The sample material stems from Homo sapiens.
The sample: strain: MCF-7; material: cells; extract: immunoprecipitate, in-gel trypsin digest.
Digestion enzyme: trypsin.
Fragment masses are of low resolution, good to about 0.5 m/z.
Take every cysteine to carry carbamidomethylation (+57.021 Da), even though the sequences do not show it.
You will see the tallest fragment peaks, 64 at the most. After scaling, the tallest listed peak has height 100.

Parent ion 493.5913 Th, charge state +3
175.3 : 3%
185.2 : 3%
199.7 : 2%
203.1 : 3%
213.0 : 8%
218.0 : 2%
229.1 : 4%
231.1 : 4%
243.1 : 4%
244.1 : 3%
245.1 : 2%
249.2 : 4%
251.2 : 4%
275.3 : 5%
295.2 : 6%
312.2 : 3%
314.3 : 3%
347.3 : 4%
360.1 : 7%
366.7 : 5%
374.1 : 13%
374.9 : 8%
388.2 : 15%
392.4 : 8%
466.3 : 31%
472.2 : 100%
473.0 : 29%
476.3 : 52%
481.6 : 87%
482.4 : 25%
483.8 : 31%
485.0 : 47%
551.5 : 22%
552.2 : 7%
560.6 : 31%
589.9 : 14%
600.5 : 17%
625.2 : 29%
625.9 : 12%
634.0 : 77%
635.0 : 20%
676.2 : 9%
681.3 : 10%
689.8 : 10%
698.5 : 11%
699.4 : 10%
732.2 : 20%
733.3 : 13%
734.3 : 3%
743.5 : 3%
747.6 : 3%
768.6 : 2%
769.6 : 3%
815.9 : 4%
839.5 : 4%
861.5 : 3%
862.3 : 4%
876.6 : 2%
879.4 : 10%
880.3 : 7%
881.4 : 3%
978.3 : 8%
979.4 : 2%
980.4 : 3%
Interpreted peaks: y2 +KK (275.3) | y3 +I (388.2) | y4^2+ +L (251.2) | y5 +V (600.5) | y6 +F (747.6) | y7 +E (876.6) | y9^2+ +EN (560.6) | y10^2+ +M(+15.99) (634.0) | y11^2+ +E (698.5) | y11^3+ (466.3) | b2 +T(-18.01)E (213.0) | b3 +M(+15.99) (360.1) | b6 +ENE (732.2) | b6^2+ (366.7) | b7 +F (879.4) | b8 +V (978.3) | y9-H2O^2+ (551.5) | a2 (185.2) | y6^2+ or y9^3+ (374.1) | b7 iso1 (880.3) | b8 iso1 (979.4)
Proposed peptide: T(-18.01)EM(+15.99)ENEFVLIKK
ID confidence: 0.50
Competing matches: TE(-18.01)M(+15.99)ENEFVLIKK, probability 0.30; TEM(+15.99)E(-18.01)NEFVLIKK, probability 0.10
The fragments leave the site open.
Source protein: Keratin, type II cytoskeletal 8 (KRT8, P05787) | Protein positions: 187-198 | Observed mass: 1477.752 Da